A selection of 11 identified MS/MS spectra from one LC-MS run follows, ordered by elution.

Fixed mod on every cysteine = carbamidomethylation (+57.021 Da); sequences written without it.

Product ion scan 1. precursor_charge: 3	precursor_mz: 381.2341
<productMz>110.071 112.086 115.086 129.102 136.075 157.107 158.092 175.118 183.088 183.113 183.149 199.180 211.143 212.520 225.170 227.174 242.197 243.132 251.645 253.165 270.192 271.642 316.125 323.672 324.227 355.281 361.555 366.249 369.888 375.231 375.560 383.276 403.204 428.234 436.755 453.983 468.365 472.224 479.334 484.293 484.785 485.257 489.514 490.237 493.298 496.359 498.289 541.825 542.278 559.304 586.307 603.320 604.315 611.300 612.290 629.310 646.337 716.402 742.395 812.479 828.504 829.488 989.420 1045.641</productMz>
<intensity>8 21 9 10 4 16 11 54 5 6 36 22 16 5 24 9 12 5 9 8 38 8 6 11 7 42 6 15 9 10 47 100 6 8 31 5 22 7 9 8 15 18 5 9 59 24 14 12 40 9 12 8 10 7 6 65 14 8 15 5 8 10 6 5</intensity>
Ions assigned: 175.118 is y1 +R; 251.645 is y4^2 +GNR; 559.304 is y5 +G; 646.337 is y6 +S; 323.672 is y6^2; 436.755 is y8^2 +II; 493.298 is y9^2 +I; 270.192 is b2 +RI; 383.276 is b3 +I; 496.359 is b4 +I; 484.293 is b9^2; 157.107 is y1-H2O; 158.092 is y1-NH3; 428.234 is y3-NH3; 485.257 is y4-NH3; 243.132 is y4-NH3^2; 542.278 is y5-NH3; 271.642 is y5-NH3^2; 629.310 is y6-NH3; 742.395 is y7-NH3; 484.785 is y9-NH3^2; 253.165 is b2-NH3; 366.249 is b3-NH3; 479.334 is b4-NH3; 242.197 is a2; 355.281 is a3; 468.365 is a4; 375.231 is prec-H2O^3; 375.560 is prec-NH3^3; 199.180 is II-CO internal; 227.174 is II internal; 316.125 is SGGN internal; 112.086 is imm(R-NH3)
Best candidate: RIIISGGNRR - 99%
Formula: C47H88N20O13; Share of listed intensity explained: 73%; Cleavages seen: 7 of 9; Protein: Carboxypeptidase-like regulatory domain-containing protein (Fjoh_1476, A5FJW3)

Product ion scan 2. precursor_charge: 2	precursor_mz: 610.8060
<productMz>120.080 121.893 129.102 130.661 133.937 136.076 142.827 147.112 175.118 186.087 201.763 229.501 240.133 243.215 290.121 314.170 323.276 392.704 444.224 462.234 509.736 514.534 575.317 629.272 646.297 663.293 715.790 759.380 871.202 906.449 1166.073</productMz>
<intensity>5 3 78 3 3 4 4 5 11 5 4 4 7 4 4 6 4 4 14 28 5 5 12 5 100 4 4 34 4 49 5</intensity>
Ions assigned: 175.118 is y1 +R; 646.297 is y5; 759.380 is y6 +I; 906.449 is y7 +F; 462.234 is b4; 575.317 is b5 +I; 629.272 is y5-NH3; 444.224 is b4-H2O; 120.080 is imm(F)
Best candidate: GEKFIPMNER - 90%
Formula: C53H85N15O16S; Share of listed intensity explained: 60%; Cleavages seen: 4 of 9; Protein: cytochrome-c oxidase (Fjoh_2537, A5FGW0)

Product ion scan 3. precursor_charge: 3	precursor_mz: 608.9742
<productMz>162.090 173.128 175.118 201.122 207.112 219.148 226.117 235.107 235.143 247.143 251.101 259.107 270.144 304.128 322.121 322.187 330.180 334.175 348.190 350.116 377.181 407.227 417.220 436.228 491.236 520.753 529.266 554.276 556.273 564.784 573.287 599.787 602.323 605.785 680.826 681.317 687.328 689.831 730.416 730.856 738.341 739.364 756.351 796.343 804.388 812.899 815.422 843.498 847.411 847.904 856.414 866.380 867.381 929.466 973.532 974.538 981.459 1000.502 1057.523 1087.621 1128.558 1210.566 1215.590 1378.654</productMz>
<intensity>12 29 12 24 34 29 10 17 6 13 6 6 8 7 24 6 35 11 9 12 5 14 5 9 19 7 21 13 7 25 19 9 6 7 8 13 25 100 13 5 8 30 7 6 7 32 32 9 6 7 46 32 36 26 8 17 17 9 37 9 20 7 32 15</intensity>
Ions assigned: 175.118 is y1 +R; 322.187 is y2 +F; 436.228 is y3 +N; 573.287 is y4 +H; 687.328 is y5 +N; 815.422 is y6 +K; 929.466 is y7 +N; 1000.502 is y8 +A; 1057.523 is y9 +G; 529.266 is y9^2; 1128.558 is y10 +A; 564.784 is y10^2; 1215.590 is y11 +S; 1378.654 is y12 +Y; 689.831 is y12^2; 739.364 is y13^2 +V; 812.899 is y14^2 +F; 856.414 is y15^2 +S; 201.122 is b2 +IS; 348.190 is b3 +F; 520.753 is y9-NH3^2; 599.787 is y11-NH3^2; 680.826 is y12-H2O^2; 681.317 is y12-NH3^2; 730.856 is y13-NH3^2; 804.388 is y14-NH3^2; 847.411 is y15-H2O^2; 847.904 is y15-NH3^2; 330.180 is b3-H2O; 173.128 is a2; 207.112 is SF-CO internal; 219.148 is FV-CO internal; 235.107 is SF internal; 247.143 is FV internal; 251.101 is YS internal; 334.175 is SFV internal
Best candidate: ISFVYSAGANKNHNFR - 99%
Formula: C82H121N25O23; Share of listed intensity explained: 70%; Cleavages seen: 15 of 15; Protein: TonB-dependent receptor (Fjoh_0821, A5FLQ6)

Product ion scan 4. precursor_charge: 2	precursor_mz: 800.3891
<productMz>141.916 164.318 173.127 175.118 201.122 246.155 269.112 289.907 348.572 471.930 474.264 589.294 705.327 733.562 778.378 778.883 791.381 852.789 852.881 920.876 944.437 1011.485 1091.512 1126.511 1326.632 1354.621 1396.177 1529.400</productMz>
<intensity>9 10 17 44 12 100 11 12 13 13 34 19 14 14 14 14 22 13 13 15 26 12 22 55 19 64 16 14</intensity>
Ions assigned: 175.118 is y1 +R; 246.155 is y2 +A; 474.264 is y4 +VE; 589.294 is y5 +D; 201.122 is b2 +VT; 1011.485 is b9; 1126.511 is b10 +D; 1354.621 is b12 +VE; 944.437 is y8-NH3; 1091.512 is y9-NH3; 173.127 is a2; 1326.632 is a12; 791.381 is prec-H2O^2
Best candidate: VTSGFFTRDDVEAR - 90%
Formula: C69H106N20O24; Share of listed intensity explained: 70%; Cleavages seen: 5 of 13; Protein: Metal dependent phosphohydrolase (Fjoh_4928, A5FA42)

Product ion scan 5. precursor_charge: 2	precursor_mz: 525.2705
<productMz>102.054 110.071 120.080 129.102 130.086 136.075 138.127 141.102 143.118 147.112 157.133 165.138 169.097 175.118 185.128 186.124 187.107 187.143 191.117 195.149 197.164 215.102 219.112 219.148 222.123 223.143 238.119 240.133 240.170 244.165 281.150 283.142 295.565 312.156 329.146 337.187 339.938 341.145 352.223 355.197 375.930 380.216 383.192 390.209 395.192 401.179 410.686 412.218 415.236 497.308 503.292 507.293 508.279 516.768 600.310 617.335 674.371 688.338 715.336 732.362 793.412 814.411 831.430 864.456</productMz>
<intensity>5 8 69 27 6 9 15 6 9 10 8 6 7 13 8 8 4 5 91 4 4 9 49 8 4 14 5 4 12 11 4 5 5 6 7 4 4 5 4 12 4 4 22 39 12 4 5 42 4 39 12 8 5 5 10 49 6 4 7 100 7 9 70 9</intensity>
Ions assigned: 175.118 is y1 +R; 390.209 is y3 +TN; 503.292 is y4 +I; 617.335 is y5 +N; 732.362 is y6 +D; 831.430 is y7 +V; 219.112 is b2 +AF; 600.310 is y5-NH3; 715.336 is y6-NH3; 814.411 is y7-NH3; 191.117 is a2; 187.107 is VD-CO internal; 215.102 is VD internal; 329.146 is VDN internal; 120.080 is imm(F)
Best candidate: AFVDNITNR - 99%
Formula: C45H72N14O15; Share of listed intensity explained: 55%; Cleavages seen: 6 of 8; Protein: Probable ATP-binding protein YbiT (Fjoh_0106, A5FNS7)

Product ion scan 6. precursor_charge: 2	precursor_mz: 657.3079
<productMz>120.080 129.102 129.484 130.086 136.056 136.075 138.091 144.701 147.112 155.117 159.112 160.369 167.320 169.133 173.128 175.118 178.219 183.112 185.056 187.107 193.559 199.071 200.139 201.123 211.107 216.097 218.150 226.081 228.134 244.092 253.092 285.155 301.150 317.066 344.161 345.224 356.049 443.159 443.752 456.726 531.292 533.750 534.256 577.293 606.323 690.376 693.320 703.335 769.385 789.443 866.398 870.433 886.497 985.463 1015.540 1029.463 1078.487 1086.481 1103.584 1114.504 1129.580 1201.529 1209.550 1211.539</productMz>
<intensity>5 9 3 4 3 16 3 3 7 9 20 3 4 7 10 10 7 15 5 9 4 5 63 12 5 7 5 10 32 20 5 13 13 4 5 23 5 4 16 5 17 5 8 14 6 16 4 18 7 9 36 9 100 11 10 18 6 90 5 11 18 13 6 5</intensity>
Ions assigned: 175.118 is y1 +R; 345.224 is y3 +GL; 703.335 is y6 +END; 866.398 is y7 +Y; 1029.463 is y8 +Y; 1086.481 is y9 +G; 228.134 is b2 +NL; 285.155 is b3 +G; 211.107 is b2-NH3; 200.139 is a2; 136.075 is imm(Y)
Best candidate: NLGYYENDGLR - 99%
Formula: C57H84N16O20; Share of listed intensity explained: 38%; Cleavages seen: 6 of 10; Protein: Hypothetical lipoprotein (Fjoh_0849, A5FLN3)

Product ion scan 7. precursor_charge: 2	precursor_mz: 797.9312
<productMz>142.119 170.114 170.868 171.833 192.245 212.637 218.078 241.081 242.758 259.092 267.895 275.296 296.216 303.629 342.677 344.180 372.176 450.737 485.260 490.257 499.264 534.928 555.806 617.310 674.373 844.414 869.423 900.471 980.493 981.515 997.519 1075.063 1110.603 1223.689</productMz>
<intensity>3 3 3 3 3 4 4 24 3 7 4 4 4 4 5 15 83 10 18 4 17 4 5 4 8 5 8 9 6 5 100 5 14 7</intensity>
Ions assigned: 674.373 is y5; 900.471 is y7 +PE; 450.737 is y7^2; 997.519 is y8 +P; 499.264 is y8^2; 1110.603 is y9 +L; 555.806 is y9^2; 1223.689 is y10 +L; 259.092 is b2 +[Acetyl]-SE; 372.176 is b3 +L; 485.260 is b4 +L; 980.493 is y8-NH3; 490.257 is y8-H2O^2; 241.081 is b2-H2O; 344.180 is a3
Best candidate: [Acetyl]-SELLLPPEHRYAK - 99%
Formula: C73H115N19O21; Share of listed intensity explained: 81%; Cleavages seen: 6 of 12; Protein: NADH-quinone oxidoreductase subunit D (nuoD, A5FKI7)

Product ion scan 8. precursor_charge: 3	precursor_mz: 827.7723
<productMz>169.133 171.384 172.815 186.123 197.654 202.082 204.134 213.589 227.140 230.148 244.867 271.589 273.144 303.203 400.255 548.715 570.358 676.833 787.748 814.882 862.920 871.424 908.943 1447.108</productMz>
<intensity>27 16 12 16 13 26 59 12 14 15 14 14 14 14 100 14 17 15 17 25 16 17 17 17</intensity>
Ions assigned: 204.134 is y2 +GK; 303.203 is y3 +V; 400.255 is y4 +P; 570.358 is y6 +GI; 202.082 is b2 +SN; 814.882 is b15^2; 871.424 is b16^2 +L; 186.123 is y2-H2O; 862.920 is b16-NH3^2
Best candidate: SNTGSAKAQRTTFDYLAVGIPVGK - 90%
Formula: C109H177N31O35; Share of listed intensity explained: 55%; Cleavages seen: 7 of 23; Protein: Long-chain fatty acid transport protein (Fjoh_1412, A5FK27)

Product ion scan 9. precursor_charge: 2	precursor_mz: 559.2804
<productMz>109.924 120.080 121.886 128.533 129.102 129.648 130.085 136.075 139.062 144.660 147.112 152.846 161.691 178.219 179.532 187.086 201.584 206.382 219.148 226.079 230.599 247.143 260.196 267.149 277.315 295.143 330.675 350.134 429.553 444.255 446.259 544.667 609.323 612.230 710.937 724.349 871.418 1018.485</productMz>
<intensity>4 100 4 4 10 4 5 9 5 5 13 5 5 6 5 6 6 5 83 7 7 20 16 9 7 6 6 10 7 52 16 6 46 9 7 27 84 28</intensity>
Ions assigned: 147.112 is y1 +K; 260.196 is y2 +L; 446.259 is y4 +GE; 609.323 is y5 +Y; 724.349 is y6 +D; 871.418 is y7 +F; 1018.485 is y8 +F; 247.143 is b2 +VF; 129.102 is y1-H2O; 130.085 is y1-NH3; 219.148 is a2; 267.149 is FF-CO internal; 295.143 is FF internal; 350.134 is YGE internal; 120.080 is imm(F); 136.075 is imm(Y)
Best candidate: VFFDYGELK - 99%
Formula: C55H76N10O15; Share of listed intensity explained: 74%; Cleavages seen: 7 of 8; Protein: Ribosomal RNA small subunit methyltransferase H (rsmH, A5FIX6)

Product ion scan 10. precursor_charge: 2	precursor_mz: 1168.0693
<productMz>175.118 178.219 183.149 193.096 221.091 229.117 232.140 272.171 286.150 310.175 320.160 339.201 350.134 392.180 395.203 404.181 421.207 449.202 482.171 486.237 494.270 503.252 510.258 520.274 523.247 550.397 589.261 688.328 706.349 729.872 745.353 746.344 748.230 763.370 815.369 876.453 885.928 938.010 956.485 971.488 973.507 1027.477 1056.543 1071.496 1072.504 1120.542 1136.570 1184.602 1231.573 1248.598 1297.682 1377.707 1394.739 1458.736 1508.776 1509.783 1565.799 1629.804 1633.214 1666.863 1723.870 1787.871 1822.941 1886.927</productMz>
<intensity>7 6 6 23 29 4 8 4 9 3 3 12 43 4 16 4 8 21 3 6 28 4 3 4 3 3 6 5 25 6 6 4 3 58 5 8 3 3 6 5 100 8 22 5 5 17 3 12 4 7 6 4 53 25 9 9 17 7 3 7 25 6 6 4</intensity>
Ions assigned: 175.118 is y1 +R; 232.140 is y2 +G; 395.203 is y3 +Y; 494.270 is y4 +V; 876.453 is y8; 973.507 is y9 +P; 1120.542 is y10 +M[Oxidation]; 1248.598 is y11 +Q; 1458.736 is y13 +PI; 729.872 is y13^2; 1787.871 is y17; 1886.927 is y18 +V; 221.091 is b2 +GY; 350.134 is b3 +E; 449.202 is b4 +V; 746.344 is y7-NH3; 956.485 is y9-NH3; 1056.543 is y10-CH4SO; 1184.602 is y11-CH4SO; 1231.573 is y11-NH3; 1297.682 is y12-CH4SO; 1394.739 is y13-CH4SO; 1508.776 is y14-CH4SO; 1565.799 is y15-CH4SO; 1723.870 is y17-CH4SO; 885.928 is y17-NH3^2; 1822.941 is y18-CH4SO; 688.328 is b7-H2O; 745.353 is b8-H2O; 193.096 is a2; 421.207 is a4; 229.117 is EV internal; 320.160 is VYG internal; 339.201 is PIQ internal; 392.180 is YEV internal; 486.237 is PIQM[Oxidation] internal; 1509.783 is y14-CH4SO iso1
Best candidate: GYEVVGTGNPIQM[Oxidation]PIGPDVYGR - 99%
Formula: C103H159N27O33S; Share of listed intensity explained: 74%; Cleavages seen: 13 of 21; Protein: ATP synthase subunit beta (atpD, A5FLS1)

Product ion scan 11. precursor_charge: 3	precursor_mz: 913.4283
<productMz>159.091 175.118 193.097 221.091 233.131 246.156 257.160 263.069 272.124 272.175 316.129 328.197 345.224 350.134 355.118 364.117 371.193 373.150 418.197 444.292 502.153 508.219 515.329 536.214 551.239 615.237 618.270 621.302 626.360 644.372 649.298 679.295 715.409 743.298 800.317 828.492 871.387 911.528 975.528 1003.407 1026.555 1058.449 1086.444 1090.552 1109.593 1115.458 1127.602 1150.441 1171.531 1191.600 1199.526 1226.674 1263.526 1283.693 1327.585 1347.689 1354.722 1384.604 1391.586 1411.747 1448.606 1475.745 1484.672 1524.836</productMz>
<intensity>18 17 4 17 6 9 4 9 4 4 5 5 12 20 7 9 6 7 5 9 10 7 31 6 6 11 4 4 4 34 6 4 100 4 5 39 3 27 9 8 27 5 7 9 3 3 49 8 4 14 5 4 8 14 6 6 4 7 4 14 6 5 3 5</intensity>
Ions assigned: 175.118 is y1 +R; 246.156 is y2 +A; 345.224 is y3 +V; 444.292 is y4 +V; 515.329 is y5 +A; 644.372 is y6 +E; 715.409 is y7 +A; 828.492 is y8 +I; 975.528 is y9 +M[Oxidation]; 1090.552 is y10 +D; 1191.600 is y11 +T; 1347.689 is y13 +GV; 1475.745 is y15 +GA; 221.091 is b2 +YG; 350.134 is b3 +E; 536.214 is b4 +W; 649.298 is b5 +L; 1003.407 is b8 +GCH; 1150.441 is b9 +M[Oxidation]; 1263.526 is b10 +I; 1391.586 is b12 +GA; 1448.606 is b13 +G; 328.197 is y3-NH3; 626.360 is y6-H2O; 911.528 is y9-CH4SO; 1026.555 is y10-CH4SO; 1127.602 is y11-CH4SO; 1226.674 is y12-CH4SO; 1283.693 is y13-CH4SO; 1354.722 is y14-CH4SO; 1411.747 is y15-CH4SO; 1524.836 is y16-CH4SO; 1086.444 is b9-CH4SO; 1199.526 is b10-CH4SO; 1327.585 is b12-CH4SO; 1384.604 is b13-CH4SO; 193.097 is a2; 508.219 is a4; 621.302 is a5; 263.069 is DM[Oxidation] internal; 272.124 is AEA internal; 316.129 is EW internal; 355.118 is GCH internal; 364.117 is TDM[Oxidation] internal; 371.193 is AEAV internal; 373.150 is GEW internal; 502.153 is GCHM[Oxidation] internal; 159.091 is imm(W)
Best candidate: YGEWLGCHM[Oxidation]IGAGVTDM[Oxidation]IAEAVVAR - 99%
Formula: C118H184N32O37S3; Share of listed intensity explained: 90%; Cleavages seen: 20 of 24; Protein: Dihydrolipoyl dehydrogenase (Fjoh_4676, A5FAU2)

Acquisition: Source species: Flavobacterium johnsoniae UW101. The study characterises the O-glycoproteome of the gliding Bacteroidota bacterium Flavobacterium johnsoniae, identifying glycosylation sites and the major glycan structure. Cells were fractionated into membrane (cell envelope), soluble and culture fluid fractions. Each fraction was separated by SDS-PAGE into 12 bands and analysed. Sample details: strain: UW101; extract: SDS-PAGE gel bands, trypsin digest. For digestion, trypsin was used. The measurements were made on Orbitrap Fusion Lumos.